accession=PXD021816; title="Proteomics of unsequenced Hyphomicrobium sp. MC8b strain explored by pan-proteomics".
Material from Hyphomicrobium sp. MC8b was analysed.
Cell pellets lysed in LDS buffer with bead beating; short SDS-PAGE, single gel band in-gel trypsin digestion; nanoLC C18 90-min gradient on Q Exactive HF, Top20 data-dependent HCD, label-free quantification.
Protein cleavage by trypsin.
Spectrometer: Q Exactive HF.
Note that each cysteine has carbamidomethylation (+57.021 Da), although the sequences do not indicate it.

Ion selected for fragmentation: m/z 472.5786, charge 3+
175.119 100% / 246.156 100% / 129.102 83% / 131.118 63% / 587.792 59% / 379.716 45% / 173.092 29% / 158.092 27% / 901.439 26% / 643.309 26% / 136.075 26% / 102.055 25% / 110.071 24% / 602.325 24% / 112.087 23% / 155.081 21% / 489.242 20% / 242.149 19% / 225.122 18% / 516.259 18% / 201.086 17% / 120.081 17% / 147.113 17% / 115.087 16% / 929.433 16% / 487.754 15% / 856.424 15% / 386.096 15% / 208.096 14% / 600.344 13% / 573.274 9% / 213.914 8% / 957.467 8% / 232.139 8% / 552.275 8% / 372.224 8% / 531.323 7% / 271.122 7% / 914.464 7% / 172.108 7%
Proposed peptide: LQAETDRLNEAR
Probability correct: 0.99
Molecular formula: C57H98N20O22 | Explained intensity: 57% | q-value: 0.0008 | From protein: Septal ring factor EnvC, activator of murein hydrolases AmiA and AmiB (SAMN04488557_3627, A0A1I7NUE8) | Measured neutral mass: 1414.714 Da | Residues the ladder does not order: L1-Q2, T5-D6, N9-E10
Peak labels:
- 175.119: y1
- 246.156: y2
- 489.242: y4
- 602.325: y5
- 379.716: y6++
- 487.754: y8++
- 552.275: y9++
- 587.792: y10++
- 242.149: b2
- 158.092: y1-NH3
- 856.424: y7-NH3
- 957.467: y8-NH3
- 643.309: y11-NH3++
- 225.122: b2-NH3
- 173.092: int. AE-CO
- 201.086: int. AE
- 102.055: Imm-E
- 112.087: Imm-R-NH3